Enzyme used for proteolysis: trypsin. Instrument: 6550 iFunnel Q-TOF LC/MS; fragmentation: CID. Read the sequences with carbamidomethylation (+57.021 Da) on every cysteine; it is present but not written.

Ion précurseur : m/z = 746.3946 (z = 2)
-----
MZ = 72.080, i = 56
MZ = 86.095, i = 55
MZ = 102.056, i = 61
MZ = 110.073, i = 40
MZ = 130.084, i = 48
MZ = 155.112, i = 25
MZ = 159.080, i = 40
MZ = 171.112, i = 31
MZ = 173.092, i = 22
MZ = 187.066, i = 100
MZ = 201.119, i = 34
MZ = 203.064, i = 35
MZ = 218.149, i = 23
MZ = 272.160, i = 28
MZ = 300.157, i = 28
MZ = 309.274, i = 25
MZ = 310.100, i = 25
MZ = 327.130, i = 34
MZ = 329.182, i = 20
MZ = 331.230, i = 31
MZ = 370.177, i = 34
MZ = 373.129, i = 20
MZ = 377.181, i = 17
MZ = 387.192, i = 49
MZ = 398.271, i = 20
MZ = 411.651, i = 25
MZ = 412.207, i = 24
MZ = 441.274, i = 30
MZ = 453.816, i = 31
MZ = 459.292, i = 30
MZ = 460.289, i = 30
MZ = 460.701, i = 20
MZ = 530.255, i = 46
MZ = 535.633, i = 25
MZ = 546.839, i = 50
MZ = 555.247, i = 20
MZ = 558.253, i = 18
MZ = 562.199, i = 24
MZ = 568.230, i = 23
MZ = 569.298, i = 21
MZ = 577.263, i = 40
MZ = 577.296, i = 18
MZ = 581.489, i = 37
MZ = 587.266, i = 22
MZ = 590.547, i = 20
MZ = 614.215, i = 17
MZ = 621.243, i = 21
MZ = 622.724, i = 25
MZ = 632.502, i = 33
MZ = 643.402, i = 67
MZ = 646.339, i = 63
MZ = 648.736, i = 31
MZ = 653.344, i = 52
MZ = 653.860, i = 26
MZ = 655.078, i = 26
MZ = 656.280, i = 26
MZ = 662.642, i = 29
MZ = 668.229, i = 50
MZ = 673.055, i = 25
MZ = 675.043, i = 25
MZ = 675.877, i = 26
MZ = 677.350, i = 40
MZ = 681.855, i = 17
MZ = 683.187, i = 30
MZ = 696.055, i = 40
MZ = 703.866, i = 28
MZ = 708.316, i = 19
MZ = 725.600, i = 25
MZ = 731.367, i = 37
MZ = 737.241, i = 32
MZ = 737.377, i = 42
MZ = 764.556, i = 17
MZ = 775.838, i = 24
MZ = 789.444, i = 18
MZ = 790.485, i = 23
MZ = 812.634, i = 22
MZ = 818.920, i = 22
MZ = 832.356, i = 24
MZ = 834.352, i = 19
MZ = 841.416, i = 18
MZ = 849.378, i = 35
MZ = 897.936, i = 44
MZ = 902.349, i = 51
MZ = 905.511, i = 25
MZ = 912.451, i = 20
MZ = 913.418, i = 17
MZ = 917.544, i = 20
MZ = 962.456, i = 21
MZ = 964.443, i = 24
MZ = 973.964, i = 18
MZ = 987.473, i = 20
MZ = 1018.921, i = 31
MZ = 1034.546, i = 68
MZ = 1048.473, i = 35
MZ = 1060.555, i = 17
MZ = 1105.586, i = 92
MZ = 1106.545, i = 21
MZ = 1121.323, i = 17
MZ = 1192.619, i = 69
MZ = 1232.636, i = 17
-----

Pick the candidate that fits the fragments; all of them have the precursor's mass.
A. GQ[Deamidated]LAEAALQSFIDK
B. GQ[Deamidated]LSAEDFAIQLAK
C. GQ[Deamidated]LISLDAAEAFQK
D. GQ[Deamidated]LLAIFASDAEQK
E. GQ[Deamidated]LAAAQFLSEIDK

Option B. Per candidate, the matched b and y ions number 4 for A, 14 for B, 3 for C, 3 for D and 3 for E.

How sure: very high
Labelled peaks: 86.10 is imm(L/I), 102.06 is imm(E), 130.08 is y1-NH3, 218.15 is y2, 272.16 is a3, 300.16 is b3, 331.23 is y3, 387.19 is b4, 459.29 is y4, 587.27 is b6, 643.40 is y6, 653.34 is y12²⁺, 737.38 is precursor-H2O²⁺, 790.49 is y7, 849.38 is b8, 905.51 is y8, 1034.55 is y9, 1105.59 is y10, 1192.62 is y11